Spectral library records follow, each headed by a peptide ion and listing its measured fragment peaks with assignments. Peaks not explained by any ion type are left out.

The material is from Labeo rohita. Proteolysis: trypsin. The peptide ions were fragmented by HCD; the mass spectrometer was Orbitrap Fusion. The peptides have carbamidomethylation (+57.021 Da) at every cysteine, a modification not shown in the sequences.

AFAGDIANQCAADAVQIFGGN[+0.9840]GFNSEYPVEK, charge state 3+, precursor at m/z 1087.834
101.070;5 (imm. Q) / 120.079;14 (imm. F) / 129.101;8 (y1-H2O)
147.111;7 (y1) / 187.070;5 (int AD) / 191.116;6 (a2)
197.127;7 (int PV) / 214.153;7 (int QI-CO) / 219.111;10 (b2)
228.132;8 (int VQ) / 242.148;6 (int QI) / 258.106;14 (int AAD)
258.142;9 (y2-H2O) / 276.153;18 (y2) / 299.168;5 (int IAN)
326.168;7 (int PVE) / 357.171;5 (int AGDI) / 418.134;6 (int CAAD)
434.163;5 (int N[+0.9840]GFN) / 444.186;5 (b5-H2O) / 462.192;11 (b5)
472.273;100 (y4) / 547.281;6 (a6) / 575.279;13 (b6)
635.335;26 (y5) / 646.315;11 (b7) / 760.350;6 (b8)
764.376;5 (y6) / 773.343;5 (y14 2+) / 851.404;11 (y7)
871.381;5 (b9-NH3) / 884.911;6 (y16-H2O 2+) / 888.415;12 (b9)
965.449;12 (y8) / 1031.409;6 (b10-NH3) / 1048.437;6 (b10)
1102.449;5 (b11-NH3) / 1112.510;8 (y9) / 1119.480;9 (b11)
1169.531;13 (y10) / 1190.518;7 (b12) / 1284.563;14 (y11)
1305.537;11 (b13) / 1341.580;18 (y12) / 1376.573;17 (b14)
1398.598;40 (y13) / 1475.641;7 (b15) / 1545.667;24 (y14)
1658.764;6 (y15)
Reliability: 99%